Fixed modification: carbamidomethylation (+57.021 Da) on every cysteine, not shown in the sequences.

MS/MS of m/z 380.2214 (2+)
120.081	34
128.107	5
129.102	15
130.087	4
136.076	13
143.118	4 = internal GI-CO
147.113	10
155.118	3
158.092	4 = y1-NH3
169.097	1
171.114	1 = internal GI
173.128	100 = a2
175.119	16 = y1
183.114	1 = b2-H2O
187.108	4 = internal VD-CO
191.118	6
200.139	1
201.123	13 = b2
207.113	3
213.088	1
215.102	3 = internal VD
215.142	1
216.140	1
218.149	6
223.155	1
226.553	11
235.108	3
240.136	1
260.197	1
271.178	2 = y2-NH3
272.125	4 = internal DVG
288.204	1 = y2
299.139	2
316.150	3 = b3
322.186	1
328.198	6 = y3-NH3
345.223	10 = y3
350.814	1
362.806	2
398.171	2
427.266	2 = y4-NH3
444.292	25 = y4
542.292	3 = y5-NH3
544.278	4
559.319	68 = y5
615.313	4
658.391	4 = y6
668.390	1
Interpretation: TVDVGIR [99%]
Calculated monoisotopic mass: 758.4287 Da
Precursor error: -0.5 ppm
Matched intensity: 66%
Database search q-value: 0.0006
Source protein: Uncharacterized protein (CBS1_01000, A0ABX5QQC9)
Location: 128-134
Protein's organism: Fervidobacterium changbaicum
Measured neutral mass: 758.428 Da
Order not fixed by the main ion series: none

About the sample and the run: The analysed material came from Fervidobacterium changbaicum. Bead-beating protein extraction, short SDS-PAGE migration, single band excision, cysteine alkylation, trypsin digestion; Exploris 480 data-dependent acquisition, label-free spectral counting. The protease here was trypsin. Data acquired on Orbitrap Exploris 480.